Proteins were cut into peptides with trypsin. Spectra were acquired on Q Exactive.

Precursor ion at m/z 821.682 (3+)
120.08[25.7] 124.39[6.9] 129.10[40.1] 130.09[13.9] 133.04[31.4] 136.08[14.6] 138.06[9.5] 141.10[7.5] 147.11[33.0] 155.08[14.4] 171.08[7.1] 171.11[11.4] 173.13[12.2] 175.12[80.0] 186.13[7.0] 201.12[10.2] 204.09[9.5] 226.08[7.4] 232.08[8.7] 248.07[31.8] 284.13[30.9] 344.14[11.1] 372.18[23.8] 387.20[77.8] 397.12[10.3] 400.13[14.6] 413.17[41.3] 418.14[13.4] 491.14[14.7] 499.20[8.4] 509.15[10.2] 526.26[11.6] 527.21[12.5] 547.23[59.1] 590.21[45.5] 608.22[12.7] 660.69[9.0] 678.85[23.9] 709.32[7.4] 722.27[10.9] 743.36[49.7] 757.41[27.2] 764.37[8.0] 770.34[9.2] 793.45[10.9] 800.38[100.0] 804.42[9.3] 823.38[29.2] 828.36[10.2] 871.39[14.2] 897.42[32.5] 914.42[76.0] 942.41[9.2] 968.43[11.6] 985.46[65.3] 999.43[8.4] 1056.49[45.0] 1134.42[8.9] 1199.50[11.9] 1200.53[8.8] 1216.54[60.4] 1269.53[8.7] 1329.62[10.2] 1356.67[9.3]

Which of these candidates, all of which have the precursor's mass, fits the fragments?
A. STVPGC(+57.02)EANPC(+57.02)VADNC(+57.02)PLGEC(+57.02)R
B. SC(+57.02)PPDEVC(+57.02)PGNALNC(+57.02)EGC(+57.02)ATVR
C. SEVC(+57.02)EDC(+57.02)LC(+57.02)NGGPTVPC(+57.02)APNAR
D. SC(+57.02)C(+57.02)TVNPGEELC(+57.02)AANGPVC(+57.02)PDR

D, which is SC(+57.02)C(+57.02)TVNPGEELC(+57.02)AANGPVC(+57.02)PDR. Ion types: b and y; matched: 1 for A, 2 for B, 1 for C and 17 for D.

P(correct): 99%
Assignments: 175.12 [y1], 387.20 [y3], 547.23 [y4], 743.36 [y6], 372.18 [y6++], 800.38 [y7], 914.42 [y8], 985.46 [y9], 1056.49 [y10], 1216.54 [y11], 1329.62 [y12], 871.39 [y16++], 248.07 [b2], 509.15 [b4], 608.22 [b5], 722.27 [b6], 1134.42 [b10], 968.43 [y9-NH3], 1199.50 [y11-NH3], 491.14 [b4-H2O], 590.21 [b5-H2O], 155.08 [PG internal], 173.13 [TV-CO internal], 201.12 [TV internal], 232.08 [C(+57.02)A internal], 284.13 [PGE internal], 413.17 [PGEE internal], 526.26 [PGEEL internal], 133.04 [immonium C(cam)]